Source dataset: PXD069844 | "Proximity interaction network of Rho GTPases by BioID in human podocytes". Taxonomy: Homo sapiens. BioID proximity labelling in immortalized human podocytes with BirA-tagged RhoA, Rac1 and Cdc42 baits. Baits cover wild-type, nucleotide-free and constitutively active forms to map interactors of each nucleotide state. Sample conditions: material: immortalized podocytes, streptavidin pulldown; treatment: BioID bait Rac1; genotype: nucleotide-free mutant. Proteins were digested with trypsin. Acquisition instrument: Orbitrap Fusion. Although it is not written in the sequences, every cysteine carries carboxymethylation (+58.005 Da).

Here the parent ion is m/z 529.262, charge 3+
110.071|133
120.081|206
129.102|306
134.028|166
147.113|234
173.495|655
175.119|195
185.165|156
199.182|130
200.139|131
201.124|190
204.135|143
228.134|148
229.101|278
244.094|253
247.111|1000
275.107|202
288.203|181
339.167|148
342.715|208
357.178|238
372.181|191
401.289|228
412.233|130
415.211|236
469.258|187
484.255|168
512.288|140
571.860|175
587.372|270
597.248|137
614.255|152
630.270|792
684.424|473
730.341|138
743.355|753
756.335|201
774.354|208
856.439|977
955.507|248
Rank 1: CLENLVIICGHQK
Confidence: 0.99
PTMs: only the fixed ones; Monoisotopic mass: 1584.7640 Da; Matched intensity: 59%; Backbone bonds with an ion: 8 of 12; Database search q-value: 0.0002; Protein match: Rho GTPase-activating protein 29 (ARHGAP29, Q52LW3); Position in protein: 649-661; Measured neutral mass: 1584.764 Da
Identified fragments:
110.071|133 (immonium H)
120.081|206 (?)
129.102|306 (y1-H2O)
134.028|166 (a1)
147.113|234 (y1)
173.495|655 (?)
175.119|195 (?)
185.165|156 (?)
199.182|130 (?)
200.139|131 (int. NL-CO)
201.124|190 (?)
204.135|143 (?)
228.134|148 (int. NL)
229.101|278 (?)
244.094|253 (int. EN)
247.111|1000 (a2)
275.107|202 (b2)
288.203|181 (?)
339.167|148 (int. LEN-H2O)
342.715|208 (?)
357.178|238 (int. LEN)
372.181|191 (y6^2)
401.289|228 (?)
412.233|130 (y3)
415.211|236 (?)
469.258|187 (y4)
484.255|168 (?)
512.288|140 (?)
571.860|175 (?)
587.372|270 (?)
597.248|137 (?)
614.255|152 (b5-NH3)
630.270|792 (y5)
684.424|473 (?)
730.341|138 (b6)
743.355|753 (y6)
756.335|201 (?)
774.354|208 (?)
856.439|977 (y7)
955.507|248 (y8)